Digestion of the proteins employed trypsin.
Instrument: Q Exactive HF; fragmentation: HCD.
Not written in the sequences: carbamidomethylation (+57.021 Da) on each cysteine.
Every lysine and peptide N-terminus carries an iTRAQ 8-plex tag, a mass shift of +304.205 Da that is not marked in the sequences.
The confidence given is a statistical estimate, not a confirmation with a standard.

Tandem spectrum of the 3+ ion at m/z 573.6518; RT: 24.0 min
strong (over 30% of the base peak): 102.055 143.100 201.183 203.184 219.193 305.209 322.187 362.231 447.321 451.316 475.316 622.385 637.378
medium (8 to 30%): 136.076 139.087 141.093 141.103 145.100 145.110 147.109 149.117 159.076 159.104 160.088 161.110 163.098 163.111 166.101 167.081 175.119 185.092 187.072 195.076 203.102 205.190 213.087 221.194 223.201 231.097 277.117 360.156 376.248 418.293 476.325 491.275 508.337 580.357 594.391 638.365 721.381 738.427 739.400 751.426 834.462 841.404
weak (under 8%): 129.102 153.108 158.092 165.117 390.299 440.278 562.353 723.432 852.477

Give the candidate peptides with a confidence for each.
GIFETETGEK
Estimated confidence: 0.99

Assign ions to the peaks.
[(451.32, "y1"), (580.36, "y2"), (637.38, "y3"), (738.43, "y4"), (362.23, "b1"), (475.32, "b2"), (622.39, "b3"), (751.43, "b4"), (852.48, "b5"), (562.35, "y2-H2O"), (834.46, "b5-H2O"), (447.32, "a2"), (594.39, "a3"), (723.43, "a4"), (102.06, "Imm-E"), (305.21, "tag ion")]

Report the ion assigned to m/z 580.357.
The identity of the m/z 580.357 peak is y2: the last 2 residues (EK), charge 1+.

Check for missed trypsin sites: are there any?
No missed sites.